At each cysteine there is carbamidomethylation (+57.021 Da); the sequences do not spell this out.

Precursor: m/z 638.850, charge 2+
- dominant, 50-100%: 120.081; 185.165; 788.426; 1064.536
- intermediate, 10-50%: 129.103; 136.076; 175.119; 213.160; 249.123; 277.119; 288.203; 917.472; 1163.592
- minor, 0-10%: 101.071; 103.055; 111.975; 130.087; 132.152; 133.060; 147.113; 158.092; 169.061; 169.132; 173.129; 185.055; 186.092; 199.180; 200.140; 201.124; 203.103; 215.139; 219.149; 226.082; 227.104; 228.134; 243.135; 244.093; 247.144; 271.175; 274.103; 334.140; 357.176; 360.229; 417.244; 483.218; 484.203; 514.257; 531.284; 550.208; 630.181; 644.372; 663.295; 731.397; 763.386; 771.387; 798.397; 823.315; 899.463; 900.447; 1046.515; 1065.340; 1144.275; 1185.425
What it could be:
1) IVFEGSLNELR, probability 99%
Monoisotopic mass: 1275.6823 Da
Explained intensity: 89%
Fragment matches:
175.119	y1 +R
288.203	y2 +L
417.244	y3 +E
531.284	y4 +N
644.372	y5 +L
731.397	y6 +S
788.426	y7 +G
917.472	y8 +E
1064.536	y9 +F
1163.592	y10 +V
213.160	b2 +IV
360.229	b3 +F
158.092	y1-NH3
271.175	y2-NH3
514.257	y4-NH3
899.463	y8-H2O
900.447	y8-NH3
1046.515	y9-H2O
185.165	a2
173.129	int(SL-CO)
200.140	int(LN-CO)
201.124	int(SL)
215.139	int(EL-CO)
219.149	int(VF-CO)
226.082	int(NE-H2O)
228.134	int(LN)
243.135	int(EL)
244.093	int(NE)
247.144	int(VF)
249.123	int(FE-CO)
274.103	int(EGS)
277.119	int(FE)
334.140	int(FEG)
357.176	int(LNE)
120.081	imm. F

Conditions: Recorded for this sample: organism: Treponema pedis; material: cell pellet. The proteins had been digested by trypsin. Instrument for these spectra: Q Exactive.